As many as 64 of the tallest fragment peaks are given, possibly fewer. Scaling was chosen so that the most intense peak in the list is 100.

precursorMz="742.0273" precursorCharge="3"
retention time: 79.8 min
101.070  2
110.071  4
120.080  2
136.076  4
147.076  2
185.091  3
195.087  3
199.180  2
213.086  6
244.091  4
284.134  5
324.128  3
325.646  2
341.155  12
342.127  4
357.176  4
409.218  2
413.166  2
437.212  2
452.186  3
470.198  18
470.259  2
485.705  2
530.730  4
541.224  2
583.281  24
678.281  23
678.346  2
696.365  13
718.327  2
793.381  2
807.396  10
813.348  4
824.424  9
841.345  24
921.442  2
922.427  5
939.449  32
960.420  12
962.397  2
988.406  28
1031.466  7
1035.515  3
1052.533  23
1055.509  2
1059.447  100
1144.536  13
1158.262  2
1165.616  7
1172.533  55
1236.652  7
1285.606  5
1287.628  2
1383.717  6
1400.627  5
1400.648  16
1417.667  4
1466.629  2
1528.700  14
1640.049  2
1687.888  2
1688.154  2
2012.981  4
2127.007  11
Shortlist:
- PDEAGAHYFAIIDQLIEGHQ (99%)
Theoretical neutral mass: 2223.0596 Da | Share of listed intensity explained: 88% | Cleavages seen: 17 of 19 | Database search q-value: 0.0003 | Protein's organism: Bos taurus | Neutral mass: 2223.060 Da | Residues the ladder does not order: G5-A6, I16-E17
Matched peaks: 101.070 -> immonium Q, 110.071 -> immonium H, 120.080 -> immonium F, 136.076 -> immonium Y, 147.076 -> y1+, 185.091 -> a2+, 195.087 -> internal-GH, 213.086 -> b2+, 244.091 -> internal-DQ, 284.134 -> y2+, 324.128 -> y3-NH3+, 341.155 -> y3+, 342.127 -> b3+, 357.176 -> internal-IDQ, 413.166 -> b4+, 437.212 -> internal-IEGH, 452.186 -> y4-H2O+, 470.259 -> internal-IIDQ, 485.705 -> b9-H2O++, 541.224 -> b6+, 583.281 -> y5+, 678.281 -> b7+, 696.365 -> y6+, 807.396 -> y7-NH3+, 813.348 -> a8+, 824.424 -> y7+, 841.345 -> b8+, 921.442 -> y8-H2O+, 922.427 -> y8-NH3+, 939.449 -> y8+, 960.420 -> a9+, 988.406 -> b9+, 1035.515 -> y9-NH3+, 1052.533 -> y9+, 1059.447 -> b10+, 1144.536 -> a11+, 1165.616 -> y10+, 1172.533 -> b11+, 1236.652 -> y11+, 1285.606 -> b12+, 1383.717 -> y12+, 1400.648 -> b13+, 1528.700 -> b14+, 2127.007 -> y19+

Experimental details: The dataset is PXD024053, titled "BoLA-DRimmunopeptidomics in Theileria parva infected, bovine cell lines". The sample was obtained from Bos taurus. No protease digestion was performed before the peptides were measured.